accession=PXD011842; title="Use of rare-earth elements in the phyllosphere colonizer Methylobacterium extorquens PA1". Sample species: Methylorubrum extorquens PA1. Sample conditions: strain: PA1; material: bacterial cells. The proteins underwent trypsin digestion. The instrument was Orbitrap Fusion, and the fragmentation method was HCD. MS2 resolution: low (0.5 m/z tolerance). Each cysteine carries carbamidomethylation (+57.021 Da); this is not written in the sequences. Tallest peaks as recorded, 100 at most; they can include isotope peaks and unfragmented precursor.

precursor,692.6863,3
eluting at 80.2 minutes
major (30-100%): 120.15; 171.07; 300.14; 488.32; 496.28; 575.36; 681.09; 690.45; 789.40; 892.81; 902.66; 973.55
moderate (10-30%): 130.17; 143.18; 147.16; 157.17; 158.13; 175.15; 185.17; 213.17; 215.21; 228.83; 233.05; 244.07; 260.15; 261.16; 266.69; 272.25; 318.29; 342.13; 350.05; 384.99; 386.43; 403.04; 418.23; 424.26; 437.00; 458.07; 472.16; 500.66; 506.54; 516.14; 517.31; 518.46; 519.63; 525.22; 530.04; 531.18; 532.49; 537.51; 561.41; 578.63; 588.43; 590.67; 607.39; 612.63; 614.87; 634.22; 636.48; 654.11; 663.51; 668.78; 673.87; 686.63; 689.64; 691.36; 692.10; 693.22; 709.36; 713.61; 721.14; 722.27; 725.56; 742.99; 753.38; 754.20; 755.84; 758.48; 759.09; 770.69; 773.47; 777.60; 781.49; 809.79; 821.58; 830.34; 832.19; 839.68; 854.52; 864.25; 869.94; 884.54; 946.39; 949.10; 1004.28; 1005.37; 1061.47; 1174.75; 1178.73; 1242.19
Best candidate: AVELGTQMCIAIVDSGGNLK - secure
PTMs: only the fixed ones | Formula: C87H150N24O30S2 | Calculated monoisotopic mass: 2075.0391 Da | Precursor mass error: -1.0 ppm | Cleavages seen: 13 of 19 | Order taken from the database: A1-V2, L4-T6, C9-I10, G16-N18
Peak annotations: a2 143.18 | y1 147.16 | b2 171.07 | y2 260.15 | b3 300.14 | y5 488.32 | y6 575.36 | y13(2+) 689.64 | y7 690.45 | y7 13C 691.36 | y14(2+) 753.38 | y8 789.40 | b8 830.34 | y9-18 884.54 | y9 902.66 | y10 973.55